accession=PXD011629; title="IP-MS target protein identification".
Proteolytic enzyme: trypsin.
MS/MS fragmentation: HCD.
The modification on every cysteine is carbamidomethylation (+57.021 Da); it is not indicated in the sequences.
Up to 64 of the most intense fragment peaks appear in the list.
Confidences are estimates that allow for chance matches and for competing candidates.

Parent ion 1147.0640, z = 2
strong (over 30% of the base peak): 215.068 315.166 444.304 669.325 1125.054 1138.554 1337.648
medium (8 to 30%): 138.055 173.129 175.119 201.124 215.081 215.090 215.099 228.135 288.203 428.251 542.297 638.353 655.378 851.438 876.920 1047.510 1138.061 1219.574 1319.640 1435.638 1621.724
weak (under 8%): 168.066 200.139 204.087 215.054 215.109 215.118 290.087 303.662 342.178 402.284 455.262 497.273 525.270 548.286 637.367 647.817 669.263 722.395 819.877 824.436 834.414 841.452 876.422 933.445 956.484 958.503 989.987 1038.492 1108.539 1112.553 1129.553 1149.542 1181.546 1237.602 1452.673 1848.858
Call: TVNLNLWDTAGQEEYDRLR
Certainty: almost certain, 99%
Other contenders: none found
Modifications: none
Molecular formula: C99H153N29O34
Calculated monoisotopic mass: 2292.1135 Da
Matched intensity: 74%
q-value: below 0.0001
Protein match: Rho-related GTP-binding protein RhoG (RHOG, P84095)
Residues: 50-68
Species: Homo sapiens
Precursor neutral mass: 2292.113 Da
Residues the ladder does not order: T1-V2, T9-G11, Q12-E13, Y15-D16
What each peak is:
a2: 173.129
y1: 175.119
int. NL-CO: 200.139
b2: 201.124
int. NL: 228.135
y2: 288.203
b3: 315.166
int. NLN: 342.178
b4: 428.251
y3: 444.304
int. NLNL: 455.262
b5-NH3: 525.270
b5: 542.297
int. YDRL: 548.286
b6-H2O: 637.367
b6-NH3: 638.353
b6: 655.378
y11 2+: 669.325
y5: 722.395
y13 2+: 819.877
b7-NH3: 824.436
y6-NH3: 834.414
b7: 841.452
y6: 851.438
y14 2+: 876.422
y14 2+ isotope: 876.920
y15 2+: 933.445
b8: 956.484
y16 2+: 989.987
y17-NH3 2+: 1038.492
y8: 1108.539
precursor-H2O 2+: 1138.061
precursor-NH3 2+: 1138.554
y10-NH3: 1219.574
y11-H2O: 1319.640
y11: 1337.648
y12-NH3: 1435.638
y12: 1452.673
y13-NH3: 1621.724
y15-NH3: 1848.858